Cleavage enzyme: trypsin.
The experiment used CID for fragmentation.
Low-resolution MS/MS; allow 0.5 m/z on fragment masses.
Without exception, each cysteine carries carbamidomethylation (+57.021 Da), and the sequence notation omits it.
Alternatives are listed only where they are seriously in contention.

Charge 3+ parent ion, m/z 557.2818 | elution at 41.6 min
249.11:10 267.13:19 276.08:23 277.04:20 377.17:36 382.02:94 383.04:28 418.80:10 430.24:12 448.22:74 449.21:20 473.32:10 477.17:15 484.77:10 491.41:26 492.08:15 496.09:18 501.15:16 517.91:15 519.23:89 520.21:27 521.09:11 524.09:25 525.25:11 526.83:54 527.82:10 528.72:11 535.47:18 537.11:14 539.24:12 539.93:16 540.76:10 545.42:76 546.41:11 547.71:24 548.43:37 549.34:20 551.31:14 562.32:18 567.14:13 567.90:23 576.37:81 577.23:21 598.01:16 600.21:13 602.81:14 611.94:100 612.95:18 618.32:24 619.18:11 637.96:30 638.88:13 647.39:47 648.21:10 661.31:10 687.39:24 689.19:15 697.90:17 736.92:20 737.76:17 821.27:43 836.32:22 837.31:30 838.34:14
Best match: WLHDNVSAEVAATTR
Confidence: near certain, 98%
Modified residues: none; Molecular formula: C72H112N22O24; Theoretical neutral mass: 1668.8220 Da; Explained intensity: 38%; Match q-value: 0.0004; Neutral mass: 1668.824 Da; Stretches of unproven order: W1-E9, T14-R15
Marked peaks: y2+ = 276.08 | y3+ = 377.17 | y4+ = 448.22 | y5+ = 519.23 | y6+ = 618.32 | b9++ = 526.83 | b10++ = 576.37 | b11++ = 611.94 | b12++ = 647.39 | b13++ = 697.90 | y4-H2O+ = 430.24 | y4+ M+1 = 449.21 | y5+ M+1 = 520.21 | y6+ M+1 = 619.18